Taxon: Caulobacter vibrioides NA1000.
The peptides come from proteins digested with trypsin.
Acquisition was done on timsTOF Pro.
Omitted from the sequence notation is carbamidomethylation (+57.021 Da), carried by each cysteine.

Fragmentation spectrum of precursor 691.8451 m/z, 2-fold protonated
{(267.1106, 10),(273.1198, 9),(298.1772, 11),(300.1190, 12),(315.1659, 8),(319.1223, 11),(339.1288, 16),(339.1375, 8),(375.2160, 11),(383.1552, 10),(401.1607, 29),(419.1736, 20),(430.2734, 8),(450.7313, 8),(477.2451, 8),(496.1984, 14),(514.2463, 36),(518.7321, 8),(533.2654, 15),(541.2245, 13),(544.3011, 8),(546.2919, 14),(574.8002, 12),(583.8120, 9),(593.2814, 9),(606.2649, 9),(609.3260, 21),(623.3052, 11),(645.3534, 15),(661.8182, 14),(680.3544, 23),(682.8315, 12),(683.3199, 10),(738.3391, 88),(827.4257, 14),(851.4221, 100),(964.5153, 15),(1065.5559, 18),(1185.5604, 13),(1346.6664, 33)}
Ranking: {"TDTTLIDFVSDR": "very high, 99%"}
Molecular formula: C59H95N15O23
Share of listed intensity explained: 55%
Bond coverage: 6 of 11
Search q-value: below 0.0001
From protein: Exodeoxyribonuclease 7 large subunit (xseA, B8GYM1)
Taxon: Caulobacter vibrioides
Measured neutral mass: 1381.676 Da
Termini: one end was not made by the enzyme
Peak labels:
273.1198: y2-NH3+
300.1190: b3-H2O+
401.1607: b4-H2O+
419.1736: b4+
514.2463: b5-H2O+
574.8002: y10-H2O++
583.8120: y10++
623.3052: y5+
645.3534: b6+
682.8315: precursor-H2O++
683.3199: precursor-NH3++
738.3391: y6+
851.4221: y7+
964.5153: y8+
1065.5559: y9+